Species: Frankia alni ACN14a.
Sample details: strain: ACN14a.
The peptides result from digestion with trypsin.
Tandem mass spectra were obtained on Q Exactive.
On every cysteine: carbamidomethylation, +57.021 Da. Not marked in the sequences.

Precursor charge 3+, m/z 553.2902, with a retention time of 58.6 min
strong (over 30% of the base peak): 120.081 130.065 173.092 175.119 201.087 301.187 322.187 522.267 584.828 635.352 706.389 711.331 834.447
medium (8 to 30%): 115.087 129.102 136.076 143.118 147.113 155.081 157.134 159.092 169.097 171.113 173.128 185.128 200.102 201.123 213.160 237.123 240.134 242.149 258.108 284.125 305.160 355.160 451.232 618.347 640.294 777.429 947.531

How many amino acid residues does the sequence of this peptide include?
Residues: 17.

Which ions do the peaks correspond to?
{"175.12": "y1", "322.19": "y2", "451.23": "y3", "522.27": "y4", "635.35": "y5", "706.39": "y6", "777.43": "y7", "834.45": "y8", "947.53": "y9", "201.09": "b2", "258.11": "b3", "640.29": "b7", "711.33": "b8", "305.16": "y2-NH3", "584.83": "y12-H2O++", "173.09": "a2", "143.12": "IG-CO internal", "157.13": "AI-CO internal", "169.10": "PA internal", "171.11": "IG internal", "185.13": "AI internal", "200.10": "GAA internal", "240.13": "PAA internal", "242.15": "AIG internal", "284.13": "DPA internal", "355.16": "DPAA internal", "120.08": "immonium F"}

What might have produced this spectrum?
AEGVDPAAIGAALAEFR
Confidence: near certain

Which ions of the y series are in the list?
y1, y2, y3, y4, y5, y6, y7, y8 and y9.